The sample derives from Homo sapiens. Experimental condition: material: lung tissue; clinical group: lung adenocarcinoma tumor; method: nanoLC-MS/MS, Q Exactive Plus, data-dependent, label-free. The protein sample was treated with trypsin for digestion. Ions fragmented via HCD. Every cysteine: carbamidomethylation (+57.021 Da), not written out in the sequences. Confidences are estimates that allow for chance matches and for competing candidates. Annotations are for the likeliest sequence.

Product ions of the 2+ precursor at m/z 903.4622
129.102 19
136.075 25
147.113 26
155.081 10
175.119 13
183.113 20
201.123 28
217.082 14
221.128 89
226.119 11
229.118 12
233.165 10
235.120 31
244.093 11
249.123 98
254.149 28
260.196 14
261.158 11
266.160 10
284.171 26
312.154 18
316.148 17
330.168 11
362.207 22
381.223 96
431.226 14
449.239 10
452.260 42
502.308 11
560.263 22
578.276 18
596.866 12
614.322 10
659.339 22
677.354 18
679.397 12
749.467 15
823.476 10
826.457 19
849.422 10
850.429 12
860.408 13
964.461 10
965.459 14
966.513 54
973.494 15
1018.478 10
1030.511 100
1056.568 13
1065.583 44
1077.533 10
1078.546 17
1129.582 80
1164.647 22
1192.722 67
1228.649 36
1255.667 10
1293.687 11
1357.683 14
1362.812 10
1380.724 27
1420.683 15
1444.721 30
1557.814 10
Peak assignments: {"y1+ +K": 147.113, "y2+ +H": 284.171, "y3+ +P": 381.223, "y4+ +A": 452.260, "y7+ +FNI": 826.457, "y8+ +M(ox)": 973.494, "y9+ +G": 1030.511, "y10+ +V": 1129.582, "y11+ +V": 1228.649, "y12+ +E": 1357.683, "y13+ +S": 1444.721, "y14+ +L": 1557.814, "b2+ +TF": 249.123, "b3+ +L": 362.207, "b4+ +S": 449.239, "b5+ +E": 578.276, "b6+ +V": 677.354, "y1-H2O+": 129.102, "y2-H2O+": 266.160, "y9-CH4SO+": 966.513, "y10-CH4SO+": 1065.583, "y11-CH4SO+": 1164.647, "y12-CH4SO+": 1293.687, "y13-CH4SO+": 1380.724, "b4-H2O+": 431.226, "b6-H2O+": 659.339, "a2+": 221.128, "internal-LS-H2O": 183.113, "internal-LS": 201.123, "internal-SE": 217.082, "internal-EV": 229.118, "internal-FL-CO": 233.165, "internal-PH": 235.120, "internal-FL": 261.158, "internal-LSE-H2O": 312.154, "internal-SEV": 316.148, "internal-LSE": 330.168}
Leading candidate: TFLSEVVGM(ox)FNIAPHK
Confidence: 99%
Intensity explained: 73%; Bonds covered: 12 of 15; From protein: Collagen alpha-6(VI) chain (COL6A6, A6NMZ7); Protein's organism: Homo sapiens; Observed mass: 1804.910 Da